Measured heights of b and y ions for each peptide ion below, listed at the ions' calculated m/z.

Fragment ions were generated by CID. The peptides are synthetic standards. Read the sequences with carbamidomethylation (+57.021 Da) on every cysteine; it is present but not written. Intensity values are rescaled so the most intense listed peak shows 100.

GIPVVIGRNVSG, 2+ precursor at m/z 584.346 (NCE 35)
Peak: 1005.620 / 14 "b10"
Peak: 997.579 / 3 "y10"
Peak: 906.552 / 5 "b9"
Peak: 801.458 / 6 "y8"
Peak: 792.509 / 4 "b8"
Peak: 702.389 / 10 "y7"
Peak: 636.408 / 3 "b7"
Peak: 589.305 / 7 "y6"
Peak: 555.835 / 6 "y11(2+)"
Peak: 546.830 / 41 "b11(2+)"
Peak: 532.284 / 9 "y5"
Peak: 503.314 / 30 "b10(2+)"
Peak: 499.293 / 100 "y10(2+)"
Peak: 466.302 / 12 "b5"
Peak: 453.780 / 6 "b9(2+)"
Peak: 376.183 / 1 "y4"
Peak: 367.234 / 1 "b4"

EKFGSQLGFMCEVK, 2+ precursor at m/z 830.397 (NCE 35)
Peak: 1513.681 / 16 "b13"
Peak: 1414.613 / 13 "b12"
Peak: 1402.649 / 54 "y12"
Peak: 1285.570 / 3 "b11"
Peak: 1255.581 / 47 "y11"
Peak: 1198.559 / 20 "y10"
Peak: 1125.540 / 7 "b10"
Peak: 1111.527 / 17 "y9"
Peak: 994.499 / 10 "b9"
Peak: 983.469 / 51 "y8"
Peak: 870.385 / 100 "y7"
Peak: 847.431 / 4 "b8"
Peak: 813.363 / 52 "y6"
Peak: 790.409 / 21 "b7"
Peak: 765.876 / 34 "y13(2+)"
Peak: 757.344 / 13 "b13(2+)"
Peak: 707.810 / 1 "b12(2+)"
Peak: 701.828 / 14 "y12(2+)"
Peak: 677.325 / 8 "b6"
Peak: 666.295 / 34 "y5"
Peak: 643.289 / 4 "b11(2+)"
Peak: 628.294 / 2 "y11(2+)"
Peak: 599.783 / 3 "y10(2+)"
Peak: 556.267 / 1 "y9(2+)"
Peak: 549.267 / 3 "b5"
Peak: 535.254 / 24 "y4"
Peak: 497.753 / 2 "b9(2+)"
Peak: 462.235 / 4 "b4"
Peak: 405.213 / 17 "b3"
Peak: 375.224 / 5 "y3"
Peak: 258.145 / 5 "b2"
Peak: 246.181 / 7 "y2"

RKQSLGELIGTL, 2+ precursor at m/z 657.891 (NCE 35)
Peak: 1183.679 / 3 "b11"
Peak: 1082.632 / 19 "b10"
Peak: 1030.578 / 3 "y10"
Peak: 1025.610 / 61 "b9"
Peak: 912.526 / 82 "b8"
Peak: 902.519 / 7 "y9"
Peak: 815.487 / 10 "y8"
Peak: 799.442 / 64 "b7"
Peak: 702.403 / 7 "y7"
Peak: 670.399 / 13 "b6"
Peak: 645.382 / 26 "y6"
Peak: 613.378 / 63 "b5"
Peak: 592.343 / 67 "b11(2+)"
Peak: 579.840 / 11 "y11(2+)"
Peak: 541.819 / 25 "b10(2+)"
Peak: 516.339 / 12 "y5"
Peak: 513.309 / 100 "b9(2+)"
Peak: 500.294 / 34 "b4"
Peak: 456.767 / 54 "b8(2+)"
Peak: 413.262 / 23 "b3"
Peak: 403.255 / 8 "y4"
Peak: 400.225 / 8 "b7(2+)"
Peak: 335.703 / 1 "b6(2+)"
Peak: 290.171 / 5 "y3"
Peak: 285.203 / 6 "b2"
Peak: 233.150 / 6 "y2"

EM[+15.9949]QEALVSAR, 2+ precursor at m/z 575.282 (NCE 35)
Peak: 904.408 / 1 "b8"
Peak: 873.479 / 11 "y8"
Peak: 817.376 / 8 "b7"
Peak: 745.420 / 9 "y7"
Peak: 718.308 / 4 "b6"
Peak: 616.378 / 23 "y6"
Peak: 605.224 / 1 "b5"
Peak: 545.341 / 32 "y5"
Peak: 534.186 / 3 "b4"
Peak: 437.243 / 5 "y8(2+)"
Peak: 432.257 / 51 "y4"
Peak: 333.188 / 100 "y3"
Peak: 277.085 / 2 "b2"
Peak: 246.156 / 6 "y2"
Peak: 175.119 / 2 "y1"

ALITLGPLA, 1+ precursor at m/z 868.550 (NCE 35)
Peak: 779.503 / 100 "b8"
Peak: 684.429 / 16 "y7"
Peak: 666.419 / 15 "b7"
Peak: 571.345 / 78 "y6"
Peak: 569.366 / 75 "b6"
Peak: 512.344 / 49 "b5"
Peak: 470.297 / 59 "y5"
Peak: 399.260 / 17 "b4"
Peak: 357.213 / 23 "y4"
Peak: 300.192 / 16 "y3"
Peak: 298.213 / 2 "b3"

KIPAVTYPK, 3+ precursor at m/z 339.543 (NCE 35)
Peak: 607.345 / 3 "y5"
Peak: 509.345 / 51 "b5"
Peak: 508.277 / 100 "y4"
Peak: 444.763 / 3 "y8(2+)"
Peak: 435.758 / 5 "b8(2+)"
Peak: 410.276 / 87 "b4"
Peak: 407.229 / 26 "y3"
Peak: 387.231 / 8 "b7(2+)"
Peak: 305.700 / 28 "b6(2+)"
Peak: 304.176 / 13 "y5(2+)"
Peak: 255.176 / 59 "b5(2+)"
Peak: 244.166 / 13 "y2"

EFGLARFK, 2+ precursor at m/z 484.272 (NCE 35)
Peak: 838.493 / 3 "y7"
Peak: 821.430 / 23 "b7"
Peak: 691.425 / 100 "y6"
Peak: 674.362 / 10 "b6"
Peak: 634.404 / 12 "y5"
Peak: 521.319 / 89 "y4"
Peak: 518.261 / 2 "b5"
Peak: 450.282 / 24 "y3"
Peak: 447.224 / 6 "b4"
Peak: 419.750 / 80 "y7(2+)"
Peak: 411.219 / 2 "b7(2+)"
Peak: 346.216 / 31 "y6(2+)"
Peak: 337.685 / 2 "b6(2+)"
Peak: 334.140 / 10 "b3"
Peak: 317.705 / 7 "y5(2+)"
Peak: 294.181 / 11 "y2"
Peak: 277.118 / 11 "b2"
Peak: 147.113 / 5 "y1"

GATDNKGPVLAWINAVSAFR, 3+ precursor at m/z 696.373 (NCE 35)
Peak: 1210.621 / 9 "b12"
Peak: 1134.605 / 5 "y10"
Peak: 1063.568 / 22 "y9"
Peak: 1024.542 / 26 "b11"
Peak: 1015.545 / 5 "y19(2+)"
Peak: 980.026 / 11 "y18(2+)"
Peak: 956.999 / 50 "b19(2+)"
Peak: 953.505 / 16 "b10"
Peak: 929.502 / 77 "y17(2+)"
Peak: 883.465 / 27 "b18(2+)"
Peak: 877.489 / 46 "y8"
Peak: 871.989 / 7 "y16(2+)"
Peak: 847.947 / 31 "b17(2+)"
Peak: 840.421 / 15 "b9"
Peak: 814.967 / 5 "y15(2+)"
Peak: 804.431 / 76 "b16(2+)"
Peak: 764.405 / 100 "y7"
Peak: 754.896 / 73 "b15(2+)"
Peak: 750.920 / 14 "y14(2+)"
Peak: 741.353 / 3 "b8"
Peak: 722.409 / 3 "y13(2+)"
Peak: 719.378 / 9 "b14(2+)"
Peak: 673.883 / 19 "y12(2+)"
Peak: 662.356 / 92 "b13(2+)"
Peak: 650.362 / 32 "y6"
Peak: 644.300 / 7 "b7"
Peak: 624.348 / 28 "y11(2+)"
Peak: 605.814 / 91 "b12(2+)"
Peak: 587.278 / 9 "b6"
Peak: 579.325 / 68 "y5"
Peak: 567.806 / 14 "y10(2+)"
Peak: 532.288 / 26 "y9(2+)"
Peak: 512.775 / 24 "b11(2+)"
Peak: 480.257 / 89 "y4"
Peak: 477.256 / 7 "b10(2+)"
Peak: 459.183 / 5 "b5"
Peak: 439.248 / 8 "y8(2+)"
Peak: 420.714 / 4 "b9(2+)"
Peak: 393.224 / 30 "y3"
Peak: 382.706 / 4 "y7(2+)"
Peak: 371.180 / 8 "b8(2+)"
Peak: 345.140 / 1 "b4"
Peak: 322.187 / 18 "y2"
Peak: 294.143 / 1 "b6(2+)"

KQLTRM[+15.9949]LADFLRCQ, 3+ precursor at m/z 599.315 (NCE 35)
Peak: 909.425 / 4 "y7"
Peak: 838.388 / 15 "y6"
Peak: 834.421 / 100 "y13(2+)"
Peak: 825.434 / 10 "b13(2+)"
Peak: 770.392 / 49 "y12(2+)"
Peak: 745.419 / 3 "b12(2+)"
Peak: 723.361 / 24 "y5"
Peak: 713.850 / 27 "y11(2+)"
Peak: 667.368 / 4 "b11(2+)"
Peak: 663.326 / 2 "y10(2+)"
Peak: 627.394 / 1 "b5"
Peak: 610.826 / 2 "b10(2+)"
Peak: 585.276 / 3 "y9(2+)"
Peak: 576.292 / 10 "y4"
Peak: 537.292 / 19 "b9(2+)"
Peak: 479.779 / 9 "b8(2+)"
Peak: 471.293 / 5 "b4"
Peak: 463.208 / 5 "y3"
Peak: 444.260 / 3 "b7(2+)"
Peak: 387.718 / 1 "b6(2+)"
Peak: 362.184 / 1 "y5(2+)"
Peak: 307.107 / 1 "y2"